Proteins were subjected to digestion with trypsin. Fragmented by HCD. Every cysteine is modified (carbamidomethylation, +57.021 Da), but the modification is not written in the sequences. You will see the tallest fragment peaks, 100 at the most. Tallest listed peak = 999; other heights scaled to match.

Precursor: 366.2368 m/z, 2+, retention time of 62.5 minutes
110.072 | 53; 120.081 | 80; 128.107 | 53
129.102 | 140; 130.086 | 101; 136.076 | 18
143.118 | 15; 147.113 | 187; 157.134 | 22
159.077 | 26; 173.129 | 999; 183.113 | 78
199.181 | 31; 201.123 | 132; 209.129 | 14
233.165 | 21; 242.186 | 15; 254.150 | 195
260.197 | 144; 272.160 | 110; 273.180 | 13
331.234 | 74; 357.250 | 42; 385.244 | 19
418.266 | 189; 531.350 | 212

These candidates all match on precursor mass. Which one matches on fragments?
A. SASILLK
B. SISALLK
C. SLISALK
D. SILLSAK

It is C, SLISALK.

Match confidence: high
Explained peaks:
129.102,y(1)-H2O
130.086,y(1)-NH3
147.113,y(1)
159.077,internal SA
173.129,a(2)
183.113,b(2)-H2O
201.123,b(2)
242.186,y(2)-H2O
254.150,internal ISA-H2O
260.197,y(2)
272.160,internal ISA
331.234,y(3)
385.244,internal LISA
418.266,y(4)
531.350,y(5)